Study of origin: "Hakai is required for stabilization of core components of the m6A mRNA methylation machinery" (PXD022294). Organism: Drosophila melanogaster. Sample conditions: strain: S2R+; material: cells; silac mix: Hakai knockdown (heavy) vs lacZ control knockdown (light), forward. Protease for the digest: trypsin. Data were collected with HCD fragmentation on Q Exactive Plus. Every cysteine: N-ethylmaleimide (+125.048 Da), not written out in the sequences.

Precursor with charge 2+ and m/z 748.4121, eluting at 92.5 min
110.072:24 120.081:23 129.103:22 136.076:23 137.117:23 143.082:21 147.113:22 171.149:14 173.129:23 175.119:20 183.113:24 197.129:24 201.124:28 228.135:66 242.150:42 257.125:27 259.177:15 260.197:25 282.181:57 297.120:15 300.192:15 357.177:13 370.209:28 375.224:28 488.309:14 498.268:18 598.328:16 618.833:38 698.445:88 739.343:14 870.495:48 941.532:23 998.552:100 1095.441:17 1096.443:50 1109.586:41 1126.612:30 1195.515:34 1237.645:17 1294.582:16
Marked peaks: y1 +K = 147.113 | y2 +L = 260.197 | y3 +D = 375.224 | y4 +L = 488.309 | y6 +PL = 698.445 | y8 +GD = 870.495 | y9 +A = 941.532 | y10 +G = 998.552 | y11 +Q = 1126.612 | b2 +AA = 143.082 | b3 +V = 242.150 | b4 +Q = 370.209 | b5 +Q = 498.268 | y1-H2O = 129.103 | y11-NH3 = 1109.586 | y12-NH3 = 1237.645 | y12-H2O²⁺ = 618.833 | internal-VQ = 228.135 | internal-QQ = 257.125
Match: AAVQQGAGDPLLDLK
Certainty: very strong, 99%
Modifications: none | Calculated mass: 1494.8042 Da | Error: +3.6 ppm | Bonds covered: 11 of 14 | Protein match: General transcription factor IIH subunit 1 (Tfb1, Q960E8)